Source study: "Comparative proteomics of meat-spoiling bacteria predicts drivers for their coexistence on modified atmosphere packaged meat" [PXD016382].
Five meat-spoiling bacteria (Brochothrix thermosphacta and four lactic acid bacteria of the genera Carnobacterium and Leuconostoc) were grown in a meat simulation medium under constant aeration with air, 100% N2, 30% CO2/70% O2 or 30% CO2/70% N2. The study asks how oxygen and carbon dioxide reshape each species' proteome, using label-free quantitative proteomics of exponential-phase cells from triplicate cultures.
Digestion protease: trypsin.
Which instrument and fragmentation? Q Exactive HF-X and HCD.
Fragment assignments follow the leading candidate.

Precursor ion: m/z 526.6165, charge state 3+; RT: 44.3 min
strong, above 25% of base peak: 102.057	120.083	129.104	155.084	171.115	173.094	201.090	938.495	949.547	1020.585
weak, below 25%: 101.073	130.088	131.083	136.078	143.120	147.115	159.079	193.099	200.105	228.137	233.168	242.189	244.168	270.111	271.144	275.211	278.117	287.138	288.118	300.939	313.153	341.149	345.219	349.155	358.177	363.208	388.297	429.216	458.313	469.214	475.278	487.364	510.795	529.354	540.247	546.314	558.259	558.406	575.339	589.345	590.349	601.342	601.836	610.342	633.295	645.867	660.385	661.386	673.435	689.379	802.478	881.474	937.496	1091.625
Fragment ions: 101.073 (imm Q) | 102.057 (imm E) | 120.083 (imm F) | 129.104 (y1-H2O) | 130.088 (y1-NH3) | 131.083 (internal SA-CO) | 147.115 (y1) | 159.079 (internal SA) | 173.094 (a2) | 200.105 (internal AQ) | 201.090 (b2) | 242.189 (internal IK) | 270.111 (b3-H2O) | 271.144 (internal AQA) | 275.211 (y2) | 287.138 (internal SAQ) | 341.149 (b4-H2O) | 358.177 (internal SAQA) | 388.297 (y3) | 469.214 (b5-H2O) | 475.278 (y8^2+) | 487.364 (y4) | 510.795 (y9^2+) | 540.247 (b6-H2O) | 546.314 (y10^2+) | 558.259 (b6) | 558.406 (y5) | 601.342 (y11-H2O^2+) | 601.836 (y11-NH3^2+) | 610.342 (y11^2+) | 645.867 (y12^2+) | 673.435 (y6) | 689.379 (y13^2+) | 802.478 (y7) | 949.547 (y8) | 1020.585 (y9) | 1091.625 (y10)
Peptide: AESAQAAFEDAVIKK
Estimated confidence: 99%
PTMs: none; Theoretical neutral mass: 1576.8097 Da; Precursor error: +11.4 ppm; Bond coverage: 13 of 14; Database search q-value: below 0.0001; From protein: Trigger factor (tig, A0AB35FYB7); Position in protein: 283-297; Protein's organism: Leuconostoc gelidum; Measured neutral mass: 1576.828 Da
Probable co-eluting peptide: IGGYALMTPK, charge 2, m/z 525.79; its peaks: 171.115 (b2) | 228.137 (b3) | 244.168 (y2) | 345.219 (y3) | 589.345 (y5) | 660.385 (y6) | 937.496 (y9)